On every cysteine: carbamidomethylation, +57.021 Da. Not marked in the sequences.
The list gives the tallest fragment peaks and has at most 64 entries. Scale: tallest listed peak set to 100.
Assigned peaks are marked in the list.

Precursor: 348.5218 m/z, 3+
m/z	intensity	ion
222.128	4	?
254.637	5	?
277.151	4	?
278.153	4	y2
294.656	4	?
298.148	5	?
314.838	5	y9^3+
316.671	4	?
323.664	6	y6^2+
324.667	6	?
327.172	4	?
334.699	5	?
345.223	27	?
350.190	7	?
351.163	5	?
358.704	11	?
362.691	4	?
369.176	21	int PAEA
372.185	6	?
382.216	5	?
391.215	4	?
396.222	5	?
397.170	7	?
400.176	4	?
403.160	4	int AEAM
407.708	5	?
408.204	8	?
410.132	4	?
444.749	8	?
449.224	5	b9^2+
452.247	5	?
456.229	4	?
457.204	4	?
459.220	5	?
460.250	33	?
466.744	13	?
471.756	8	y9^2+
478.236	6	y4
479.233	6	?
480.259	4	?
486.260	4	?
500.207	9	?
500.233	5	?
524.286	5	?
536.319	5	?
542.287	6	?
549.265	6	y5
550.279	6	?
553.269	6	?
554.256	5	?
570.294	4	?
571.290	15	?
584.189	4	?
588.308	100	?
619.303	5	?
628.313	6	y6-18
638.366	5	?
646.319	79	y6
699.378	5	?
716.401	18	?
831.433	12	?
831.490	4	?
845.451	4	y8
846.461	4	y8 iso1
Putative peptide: TPAKPAEAMK
Confidence: 0.99
Not ruled out: none in contention
Modified residues: none
Formula: C45H78N12O14S
Calculated mass: 1042.5481 Da
Precursor error: -4.3 ppm
Bond coverage: 7 of 9
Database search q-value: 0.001
Neutral mass: 1042.544 Da
Order not shown by the fragments: A3-K4, E7-A8
Likely interfering peptide: ITDKQDGIR, 3+, precursor 349.19. Ions: y3 345.223, y4 460.250, y5 588.308, y6 716.401, y7 831.433

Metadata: The sample comes from Flavobacterium sp. F52. The proteins were cleaved with trypsin. Acquisition was done on Orbitrap Fusion.